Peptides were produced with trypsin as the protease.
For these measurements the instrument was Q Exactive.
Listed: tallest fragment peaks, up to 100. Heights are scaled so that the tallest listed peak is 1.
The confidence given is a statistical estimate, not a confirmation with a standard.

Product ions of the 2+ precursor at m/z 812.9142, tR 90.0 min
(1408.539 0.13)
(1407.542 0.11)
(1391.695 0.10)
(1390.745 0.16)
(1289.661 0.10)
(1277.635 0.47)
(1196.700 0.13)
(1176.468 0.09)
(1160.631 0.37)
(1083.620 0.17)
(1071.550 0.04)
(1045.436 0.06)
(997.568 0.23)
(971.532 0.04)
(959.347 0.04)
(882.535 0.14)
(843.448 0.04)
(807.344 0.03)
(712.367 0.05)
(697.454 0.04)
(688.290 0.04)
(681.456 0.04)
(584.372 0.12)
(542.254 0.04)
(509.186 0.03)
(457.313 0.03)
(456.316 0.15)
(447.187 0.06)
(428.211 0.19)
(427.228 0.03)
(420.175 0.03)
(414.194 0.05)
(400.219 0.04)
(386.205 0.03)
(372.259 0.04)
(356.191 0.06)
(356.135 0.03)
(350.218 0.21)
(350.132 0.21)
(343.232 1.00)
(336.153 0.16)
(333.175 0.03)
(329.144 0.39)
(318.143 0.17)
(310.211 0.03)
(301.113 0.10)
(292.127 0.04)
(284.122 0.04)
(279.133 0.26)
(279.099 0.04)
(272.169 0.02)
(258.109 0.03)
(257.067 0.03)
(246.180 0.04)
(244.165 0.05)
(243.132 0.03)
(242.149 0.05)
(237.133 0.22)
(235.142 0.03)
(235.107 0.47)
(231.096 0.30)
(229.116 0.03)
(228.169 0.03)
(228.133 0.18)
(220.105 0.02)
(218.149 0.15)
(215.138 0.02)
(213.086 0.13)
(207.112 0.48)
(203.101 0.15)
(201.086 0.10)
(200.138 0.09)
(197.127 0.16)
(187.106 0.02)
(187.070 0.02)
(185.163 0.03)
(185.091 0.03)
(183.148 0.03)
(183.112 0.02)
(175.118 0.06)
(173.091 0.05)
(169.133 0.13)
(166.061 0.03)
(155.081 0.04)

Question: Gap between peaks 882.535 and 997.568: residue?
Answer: The gap equals 115.033 and corresponds to aspartate (D), which has a residue mass of 115.027.

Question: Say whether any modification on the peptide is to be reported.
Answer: None.

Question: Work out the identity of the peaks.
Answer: y3 = 343.232; a2 = 207.112; b2 = 235.107; y10 = 1160.631; y9 = 997.568; internal-YDA = 350.132; b3-H2O = 318.143; b3 = 336.153; y4 = 456.316; y8 = 882.535; y5 = 584.372; y11 = 1289.661; internal-DAN = 301.113; b4-H2O = 447.187; internal-NIQ = 356.191; internal-DANI = 414.194; y2 = 246.180; y6 = 697.454; internal-ANIQ = 427.228; y2-H2O = 228.169; internal-IPV = 310.211; internal-TEYD = 509.186

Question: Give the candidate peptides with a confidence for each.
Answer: YATEYDANIQIPVK (confidence 0.99)

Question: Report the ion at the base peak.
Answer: The ion y3 gives the peak at m/z 343.232; it corresponds to the last 3 residues (PVK), charge 1+.

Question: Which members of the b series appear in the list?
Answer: b2 and b3.

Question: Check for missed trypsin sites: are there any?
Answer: Zero missed sites.

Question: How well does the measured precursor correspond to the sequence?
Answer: The calculated value is m/z 812.9145, and the resulting error is -0.4 ppm.